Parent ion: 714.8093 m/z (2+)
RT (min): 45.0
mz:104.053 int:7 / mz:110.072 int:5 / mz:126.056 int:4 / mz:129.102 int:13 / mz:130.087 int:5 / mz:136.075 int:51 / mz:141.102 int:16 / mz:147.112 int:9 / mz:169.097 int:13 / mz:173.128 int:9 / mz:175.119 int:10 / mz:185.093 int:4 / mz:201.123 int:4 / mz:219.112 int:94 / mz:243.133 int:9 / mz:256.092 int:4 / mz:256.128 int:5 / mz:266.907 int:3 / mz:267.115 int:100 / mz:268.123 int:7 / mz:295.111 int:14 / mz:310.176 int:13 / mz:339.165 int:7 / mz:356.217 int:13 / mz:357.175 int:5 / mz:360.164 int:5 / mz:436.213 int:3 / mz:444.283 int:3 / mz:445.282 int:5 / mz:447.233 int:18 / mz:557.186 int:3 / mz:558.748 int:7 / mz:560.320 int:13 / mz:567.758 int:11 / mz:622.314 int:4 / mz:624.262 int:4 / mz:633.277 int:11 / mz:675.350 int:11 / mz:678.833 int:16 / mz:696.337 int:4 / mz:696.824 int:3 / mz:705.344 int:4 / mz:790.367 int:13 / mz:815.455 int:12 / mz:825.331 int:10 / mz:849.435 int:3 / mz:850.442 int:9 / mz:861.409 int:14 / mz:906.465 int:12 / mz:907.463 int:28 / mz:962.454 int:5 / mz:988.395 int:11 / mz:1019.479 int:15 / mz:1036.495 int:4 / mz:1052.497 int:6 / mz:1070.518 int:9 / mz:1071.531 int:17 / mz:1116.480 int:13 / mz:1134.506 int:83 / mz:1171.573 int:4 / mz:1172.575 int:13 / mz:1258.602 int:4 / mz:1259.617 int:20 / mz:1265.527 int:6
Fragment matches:
- y1+, 147.112
- y2+, 310.176
- y3+, 447.233
- y4+, 560.320
- y5+, 675.350
- y6+, 790.367
- y7+, 861.409
- y8+, 962.454
- y9+, 1019.479
- y10+, 1134.506
- y10++, 567.758
- y11+, 1265.527
- y11++, 633.277
- b2+, 295.111
- y1-H2O+, 129.102
- y1-NH3+, 130.087
- y10-H2O+, 1116.480
- y10-H2O++, 558.748
- y11-H2O++, 624.262
- a2+, 267.115
- immonium M, 104.053
- immonium H, 110.072
- immonium Y, 136.075
Candidate: YMN[Deamidated]GTADDLHYK (very strong)
Mods: deamidation on N3; Molecular formula: C62H89N15O22S; Monoisotopic mass: 1427.6027 Da; Error: +0.9 ppm; Intensity explained: 51%; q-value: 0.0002; Precursor neutral mass: 1427.604 Da; Residues whose order the peaks leave open: none

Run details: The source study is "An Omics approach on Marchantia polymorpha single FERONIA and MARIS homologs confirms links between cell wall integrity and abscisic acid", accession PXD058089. Material from Marchantia polymorpha was analysed. Conditions of this sample: run type: fraction series; material: thallus with rhizoids; pooled conditions: Tak-1, Tak-2, Mpfer-1, Mpmri-1; extract: strong cation exchange fractionation; fraction: SCX fraction 6. Proteolysis was carried out with trypsin. Spectra from Q Exactive Plus, fragmentation method HCD.